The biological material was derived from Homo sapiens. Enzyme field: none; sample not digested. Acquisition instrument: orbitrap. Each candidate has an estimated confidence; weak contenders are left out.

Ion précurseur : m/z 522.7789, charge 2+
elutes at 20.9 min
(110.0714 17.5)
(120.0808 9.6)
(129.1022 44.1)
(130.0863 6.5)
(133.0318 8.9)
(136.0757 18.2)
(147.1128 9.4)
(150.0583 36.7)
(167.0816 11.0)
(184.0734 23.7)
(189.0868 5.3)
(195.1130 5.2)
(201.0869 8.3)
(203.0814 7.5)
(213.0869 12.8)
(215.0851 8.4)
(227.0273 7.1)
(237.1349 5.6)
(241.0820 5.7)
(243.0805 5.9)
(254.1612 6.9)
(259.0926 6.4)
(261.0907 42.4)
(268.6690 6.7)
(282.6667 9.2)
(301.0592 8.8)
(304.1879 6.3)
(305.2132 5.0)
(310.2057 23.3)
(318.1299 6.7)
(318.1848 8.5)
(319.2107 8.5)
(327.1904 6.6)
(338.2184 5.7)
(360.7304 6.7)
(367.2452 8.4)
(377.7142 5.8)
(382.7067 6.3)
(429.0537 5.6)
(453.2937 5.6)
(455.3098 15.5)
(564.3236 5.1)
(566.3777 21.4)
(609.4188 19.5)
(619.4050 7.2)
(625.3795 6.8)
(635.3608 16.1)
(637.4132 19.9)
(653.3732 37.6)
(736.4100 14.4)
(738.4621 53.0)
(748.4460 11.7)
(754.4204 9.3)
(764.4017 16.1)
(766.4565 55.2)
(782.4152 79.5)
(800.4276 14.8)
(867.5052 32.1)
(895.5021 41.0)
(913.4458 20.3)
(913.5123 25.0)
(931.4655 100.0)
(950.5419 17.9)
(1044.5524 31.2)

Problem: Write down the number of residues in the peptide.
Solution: The peptide is 9 residues long.

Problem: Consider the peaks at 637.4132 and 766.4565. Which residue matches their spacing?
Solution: A gap of 129.0433 fits glutamate (E), residue mass 129.0426.

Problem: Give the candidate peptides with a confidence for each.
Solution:
#1 IPRAKAEEM 0.99

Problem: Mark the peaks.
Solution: 150.06: y1, 261.09: y2-H2O, 310.21: b6-H2O^2, 319.21: b6^2, 367.25: b3, 453.29: int. PRAK, 566.38: b5, 609.42: a6, 619.41: b6-H2O, 637.41: b6, 653.37: int. PRAKAE, 738.46: a7, 748.45: b7-H2O, 766.46: b7, 867.51: a8, 895.50: b8, 931.47: y8, 1044.55: p

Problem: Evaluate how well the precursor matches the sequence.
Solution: Calculated m/z 522.7790 implies an error of -0.1 ppm.

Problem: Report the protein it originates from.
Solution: Growth factor receptor-bound protein 2 (GRB2, P62993), residues 65 to 73.

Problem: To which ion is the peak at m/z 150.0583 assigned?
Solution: The identity of the m/z 150.0583 peak is y1: the last residue (M), charge 1+.

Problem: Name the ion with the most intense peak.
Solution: The identity of the m/z 931.4655 peak is y8: the last 8 residues (PRAKAEEM), charge 1+.